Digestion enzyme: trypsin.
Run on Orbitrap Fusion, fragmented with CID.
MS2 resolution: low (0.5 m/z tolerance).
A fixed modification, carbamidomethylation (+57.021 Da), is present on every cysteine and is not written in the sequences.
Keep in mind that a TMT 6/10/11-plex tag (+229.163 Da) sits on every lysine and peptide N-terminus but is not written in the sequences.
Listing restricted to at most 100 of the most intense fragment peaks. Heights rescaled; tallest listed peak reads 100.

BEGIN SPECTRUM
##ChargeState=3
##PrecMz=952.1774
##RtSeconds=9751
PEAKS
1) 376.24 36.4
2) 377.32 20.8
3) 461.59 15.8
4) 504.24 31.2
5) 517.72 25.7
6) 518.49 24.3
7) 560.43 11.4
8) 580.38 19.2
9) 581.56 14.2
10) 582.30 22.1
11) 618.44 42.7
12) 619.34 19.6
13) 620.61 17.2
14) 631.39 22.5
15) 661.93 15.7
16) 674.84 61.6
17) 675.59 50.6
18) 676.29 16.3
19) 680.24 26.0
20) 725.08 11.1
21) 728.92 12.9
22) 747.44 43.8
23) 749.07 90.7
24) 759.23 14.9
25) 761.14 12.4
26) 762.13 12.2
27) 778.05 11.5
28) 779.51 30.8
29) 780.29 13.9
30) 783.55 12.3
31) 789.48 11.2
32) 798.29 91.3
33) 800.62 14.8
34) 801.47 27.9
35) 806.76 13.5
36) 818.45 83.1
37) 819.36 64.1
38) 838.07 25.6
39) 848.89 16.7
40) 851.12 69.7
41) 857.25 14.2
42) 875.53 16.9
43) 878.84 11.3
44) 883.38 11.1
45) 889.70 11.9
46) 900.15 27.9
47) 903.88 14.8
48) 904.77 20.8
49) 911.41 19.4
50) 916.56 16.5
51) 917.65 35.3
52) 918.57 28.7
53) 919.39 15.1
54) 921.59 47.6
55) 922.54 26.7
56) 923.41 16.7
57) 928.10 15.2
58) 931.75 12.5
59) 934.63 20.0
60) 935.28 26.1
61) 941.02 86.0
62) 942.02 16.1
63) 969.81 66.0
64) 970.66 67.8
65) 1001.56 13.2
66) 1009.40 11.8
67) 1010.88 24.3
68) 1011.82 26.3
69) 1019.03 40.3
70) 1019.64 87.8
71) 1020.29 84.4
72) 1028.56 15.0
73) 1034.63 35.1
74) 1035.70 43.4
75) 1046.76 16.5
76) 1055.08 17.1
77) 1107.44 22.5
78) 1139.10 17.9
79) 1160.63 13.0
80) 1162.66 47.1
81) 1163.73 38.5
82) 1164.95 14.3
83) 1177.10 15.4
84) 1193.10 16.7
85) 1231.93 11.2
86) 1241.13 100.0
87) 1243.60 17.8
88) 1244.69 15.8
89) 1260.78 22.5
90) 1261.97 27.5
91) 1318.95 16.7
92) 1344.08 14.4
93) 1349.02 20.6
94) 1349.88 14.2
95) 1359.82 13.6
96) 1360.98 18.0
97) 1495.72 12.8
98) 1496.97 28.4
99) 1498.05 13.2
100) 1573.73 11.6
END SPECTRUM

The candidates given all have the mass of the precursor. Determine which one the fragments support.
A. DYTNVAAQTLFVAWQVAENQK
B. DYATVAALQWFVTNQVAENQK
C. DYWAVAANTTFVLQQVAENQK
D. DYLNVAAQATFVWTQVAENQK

Best fit: B
Totals of matched b and y ions: 8 for A, 18 for B, 7 for C and 9 for D.

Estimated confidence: 0.99
Fragment matches: 376.24 = y1, 504.24 = y2, 618.44 = y3, 747.44 = y4, 818.45 = y5, 917.65 = y6, 1260.78 = y9, 1359.82 = y10, 911.41 = y13++, 779.51 = b5, 921.59 = b7, 1034.63 = b8, 1162.66 = b9, 674.84 = b10++, 1495.72 = b11, 798.29 = b12++, 969.81 = b15++, 1019.03 = b16++, 801.47 = y5-NH3, 1028.56 = y7-NH3, 680.24 = b4 or y10++, 619.34 = y3 M+1, 922.54 = b7 M+1, 1163.73 = b9 M+1